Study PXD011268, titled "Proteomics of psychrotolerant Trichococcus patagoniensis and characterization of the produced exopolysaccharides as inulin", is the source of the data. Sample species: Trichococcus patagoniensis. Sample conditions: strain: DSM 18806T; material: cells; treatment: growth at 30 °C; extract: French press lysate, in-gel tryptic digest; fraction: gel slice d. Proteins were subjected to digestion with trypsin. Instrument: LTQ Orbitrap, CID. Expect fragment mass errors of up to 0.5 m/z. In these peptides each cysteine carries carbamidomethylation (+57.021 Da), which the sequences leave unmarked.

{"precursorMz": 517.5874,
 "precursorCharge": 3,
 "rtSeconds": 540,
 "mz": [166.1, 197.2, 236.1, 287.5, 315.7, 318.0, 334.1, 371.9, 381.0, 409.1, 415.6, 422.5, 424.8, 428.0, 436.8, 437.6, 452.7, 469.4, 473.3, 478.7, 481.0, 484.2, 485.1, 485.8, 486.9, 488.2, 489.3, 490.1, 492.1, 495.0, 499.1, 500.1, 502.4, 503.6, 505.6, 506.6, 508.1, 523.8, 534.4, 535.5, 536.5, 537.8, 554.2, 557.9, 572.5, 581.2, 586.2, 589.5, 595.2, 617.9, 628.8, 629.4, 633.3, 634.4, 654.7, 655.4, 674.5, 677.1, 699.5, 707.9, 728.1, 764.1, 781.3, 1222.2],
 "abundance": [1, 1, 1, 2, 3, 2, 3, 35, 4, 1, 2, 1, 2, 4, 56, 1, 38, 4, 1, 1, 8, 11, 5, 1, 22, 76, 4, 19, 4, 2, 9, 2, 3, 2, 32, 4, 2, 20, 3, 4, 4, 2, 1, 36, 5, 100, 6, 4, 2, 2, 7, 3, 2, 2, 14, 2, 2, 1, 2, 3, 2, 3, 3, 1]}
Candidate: EIM(ox)DAANNSGASVKK
Certainty: 90%
Competing matches: none close
Modifications: oxidation on M3
Calculated mass: 1549.7406 Da
Backbone bonds with an ion: 5 of 14
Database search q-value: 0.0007
Protein's organism: Trichococcus patagoniensis
Fragment ions: y13(3+) = 436.8 | y9(2+) = 452.7 | y10(2+) = 488.2 | y11(2+) = 523.8 | y12(2+) = 581.2 | y13(2+) = 654.7